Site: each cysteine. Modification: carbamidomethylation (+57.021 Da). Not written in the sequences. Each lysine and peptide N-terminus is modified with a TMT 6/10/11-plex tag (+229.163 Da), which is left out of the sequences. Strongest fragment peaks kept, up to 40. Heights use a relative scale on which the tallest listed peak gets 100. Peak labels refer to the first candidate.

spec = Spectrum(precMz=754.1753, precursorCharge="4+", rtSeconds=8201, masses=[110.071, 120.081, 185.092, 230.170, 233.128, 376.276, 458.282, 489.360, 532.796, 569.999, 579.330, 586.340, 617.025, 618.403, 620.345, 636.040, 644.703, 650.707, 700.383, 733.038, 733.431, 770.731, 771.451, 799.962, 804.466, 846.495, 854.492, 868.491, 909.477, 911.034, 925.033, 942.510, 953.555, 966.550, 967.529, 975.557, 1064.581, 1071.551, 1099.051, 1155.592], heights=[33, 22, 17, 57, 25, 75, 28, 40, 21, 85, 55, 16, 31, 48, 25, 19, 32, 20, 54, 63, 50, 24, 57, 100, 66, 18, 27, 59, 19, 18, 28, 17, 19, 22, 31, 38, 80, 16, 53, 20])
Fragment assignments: y1 +K = 376.276 | y2 +L = 489.360 | y3 +E = 618.403 | y4 +D = 733.431 | y5 +A = 804.466 | y6 +Y = 967.529 | y7 +P = 1064.581 | y7++ = 532.796 | b2 +ID = 458.282 | b3 +Q = 586.340 | b4 +N = 700.383 | b6 +IE = 942.510 | b7 +E = 1071.551 | b9++ +LK = 771.451 | b10++ +G = 799.962 | b11++ +H = 868.491 | b11+++ = 579.330 | b12++ +L = 925.033 | b12+++ = 617.025 | b13++ +T = 975.557 | b13+++ = 650.707 | b13-H2O++ = 966.550 | imm. H = 110.071 | cleaved tag = 230.170
Proposed peptide: IDQNIEELKGHLTPYADELK (0.99)
Calculated mass: 3012.6740 Da | Precursor error: -0.6 ppm | Intensity explained: 68% | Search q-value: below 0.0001 | From protein: Apolipoprotein A-IV (APOA4, M3W955) | Protein's organism: Felis catus | Observed mass: 3012.672 Da

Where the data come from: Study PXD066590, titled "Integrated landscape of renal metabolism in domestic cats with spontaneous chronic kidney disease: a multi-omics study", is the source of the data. Derived from Felis catus. Sample conditions: material: kidney medulla. Digested with trypsin. The measurements were made on Orbitrap Fusion Lumos.